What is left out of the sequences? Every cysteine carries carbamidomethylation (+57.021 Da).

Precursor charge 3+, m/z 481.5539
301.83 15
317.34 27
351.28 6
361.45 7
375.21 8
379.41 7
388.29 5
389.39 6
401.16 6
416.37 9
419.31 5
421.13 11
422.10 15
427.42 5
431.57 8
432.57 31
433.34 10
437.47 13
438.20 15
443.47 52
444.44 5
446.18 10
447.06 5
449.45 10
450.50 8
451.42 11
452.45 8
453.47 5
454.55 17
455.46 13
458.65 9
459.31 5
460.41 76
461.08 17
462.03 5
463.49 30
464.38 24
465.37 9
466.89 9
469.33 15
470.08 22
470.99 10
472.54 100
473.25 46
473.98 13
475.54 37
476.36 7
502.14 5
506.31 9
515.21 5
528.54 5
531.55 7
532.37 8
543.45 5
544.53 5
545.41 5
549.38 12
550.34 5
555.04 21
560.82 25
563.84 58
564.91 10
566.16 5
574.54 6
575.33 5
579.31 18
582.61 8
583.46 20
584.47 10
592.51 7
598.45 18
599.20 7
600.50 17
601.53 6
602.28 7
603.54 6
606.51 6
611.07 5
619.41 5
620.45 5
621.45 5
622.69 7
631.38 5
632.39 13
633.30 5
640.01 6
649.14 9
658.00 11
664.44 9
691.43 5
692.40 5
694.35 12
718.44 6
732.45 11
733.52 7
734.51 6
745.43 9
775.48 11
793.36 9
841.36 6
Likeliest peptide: DKKDDFDM[+15.9949]DLGK (99%)
Chemical formula: C60H95N15O24S | Share of listed intensity explained: 25% | Cleavages seen: 8 of 11 | Observed mass: 1441.640 Da
Labelled peaks: 317.34: y3, 579.31: y5, 694.35: y6, 600.50: y10^2+, 664.44: y11^2+, 443.47: y11^3+, 602.28: b5, 301.83: b5^2+, 506.31: b8^2+, 563.84: b9^2+, 649.14: b11^2+, 469.33: b4-H2O, 432.57: y4 or b7^2+, 475.54: parent-H2O^3+

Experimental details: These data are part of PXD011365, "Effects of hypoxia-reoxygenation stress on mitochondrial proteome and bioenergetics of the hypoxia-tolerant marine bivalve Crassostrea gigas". The sample material stems from Magallana gigas. Enzymatic digestion was performed using trypsin. Expect fragment mass errors of up to 0.5 m/z.